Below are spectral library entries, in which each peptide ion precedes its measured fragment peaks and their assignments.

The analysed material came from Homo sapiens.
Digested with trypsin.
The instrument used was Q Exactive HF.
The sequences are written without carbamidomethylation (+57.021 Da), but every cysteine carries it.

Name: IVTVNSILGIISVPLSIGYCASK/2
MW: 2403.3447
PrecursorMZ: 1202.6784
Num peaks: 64
173.128 5 internal-VT-CO
185.165 6 a2
201.123 9 internal-VT
213.159 11 b2
234.145 5 y2
282.181 5
296.197 19 b3-H2O
297.156 7 internal-TVN-H2O
305.182 5 y3
314.207 16 b3
315.166 17 internal-TVN
339.202 4
353.217 6
384.186 8
393.254 4
395.265 14 b4-H2O
396.222 4
402.197 4 internal-TVNS
413.277 4 b4
414.232 5 internal-VTVN
428.249 7 internal-NSIL
452.291 5
465.211 18 y4
466.303 7
478.301 4
479.259 7
497.271 15
515.283 4
527.318 8 b5
565.371 4
577.371 4
578.327 6
592.343 6
593.326 5
596.340 13 b6-H2O
598.354 5
610.357 12
614.351 8 b6
628.275 8 y5
628.372 4
667.381 6
685.295 41 y6
691.417 4
692.400 5
709.424 11 b7-H2O
710.415 5 b7-NH3
727.440 4 b7
780.465 6
798.364 11
879.533 7 b9-H2O
880.525 4
885.413 22 y8
897.544 5 b9
992.615 4 b10-H2O
1010.630 4 b10
1077.526 6
1095.550 100 y10
1194.619 13 y11
1281.651 26 y12
1394.737 22 y13
1507.826 5 y14
1508.809 4
1564.846 17 y15
1677.925 10 y16
How sure: high, 99%

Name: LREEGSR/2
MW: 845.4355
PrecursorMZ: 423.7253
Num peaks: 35
103.077 6
110.072 11
112.087 7 imm. R-NH3
115.087 7
120.081 36
129.102 100
130.087 10
145.231 6
147.113 11
158.092 14 y1-NH3
167.316 6
175.118 41 y1
205.097 7
208.850 9
240.135 6
253.166 12 b2-NH3
264.278 6
270.191 7 b2
319.172 24 y3
358.665 8 y6-NH3++
408.205 8
408.716 7
414.706 9
415.209 14 precursor-NH3++
448.211 7 y4
528.279 9 b4
577.254 38 y5
585.294 11 b5
627.923 7
644.345 8
654.320 9 b6-H2O
672.327 9 b6
690.338 10
708.963 6
716.331 9 y6-NH3
How sure: high, 99%

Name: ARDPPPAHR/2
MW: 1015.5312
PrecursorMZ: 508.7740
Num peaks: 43
110.072 19 imm. H
112.087 2 imm. R-NH3
115.087 3
128.011 2
129.102 8
157.108 2 y1-H2O
158.093 4 y1-NH3
171.264 2
175.119 49 y1
196.306 2
208.844 2
211.119 20 b2-NH3
228.145 10 b2
239.807 2
246.157 11
252.145 2
255.111 2
271.189 29
276.078 2
282.119 2
289.165 4 y5++
295.150 3 y2-NH3
305.970 2
326.149 3 b3-NH3
337.691 15 y6++
343.172 100 b3
357.203 2
450.018 2
478.755 8
480.265 9 y4
499.769 8 precursor-H2O++
500.264 18 precursor-NH3++
503.296 3
517.292 3
577.319 11 y5
614.343 8
657.342 9 y6-NH3
674.374 97 y6
677.360 3
705.369 13 b7
814.435 8 a8
842.431 12 b8
860.443 4
How sure: high, 99%